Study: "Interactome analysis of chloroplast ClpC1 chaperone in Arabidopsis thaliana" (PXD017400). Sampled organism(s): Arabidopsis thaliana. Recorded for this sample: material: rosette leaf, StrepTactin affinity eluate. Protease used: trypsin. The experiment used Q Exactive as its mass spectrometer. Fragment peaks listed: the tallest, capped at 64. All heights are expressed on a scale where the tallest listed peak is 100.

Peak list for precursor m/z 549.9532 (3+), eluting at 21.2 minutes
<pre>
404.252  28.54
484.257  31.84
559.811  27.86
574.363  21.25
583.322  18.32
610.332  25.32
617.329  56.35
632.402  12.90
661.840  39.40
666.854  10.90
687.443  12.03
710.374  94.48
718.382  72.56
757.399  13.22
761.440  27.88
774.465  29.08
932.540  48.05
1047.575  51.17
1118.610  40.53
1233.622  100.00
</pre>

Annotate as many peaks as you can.
404.252: y3 +KEK; 574.363: y5 +AV; 687.443: y6 +L; 774.465: y7 +S; 932.540: y9 +GT; 1047.575: y10 +D; 1118.610: y11 +A; 559.811: y11²⁺; 1233.622: y12 +D; 617.329: y12²⁺; 666.854: y13²⁺ +V; 710.374: y14²⁺ +S

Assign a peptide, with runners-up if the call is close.
DISVDADGTSLAVKEK (confidence 99%)

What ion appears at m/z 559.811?
The identity of the m/z 559.811 peak is y11²⁺: the last 11 residues (ADGTSLAVKEK), charge 2+.

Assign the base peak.
The ion at m/z 1233.622 is y12, corresponding to the last 12 residues (DADGTSLAVKEK), charge 1+.

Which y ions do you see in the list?
y3, y5, y6, y7, y9, y10, y11, y12, y13 and y14.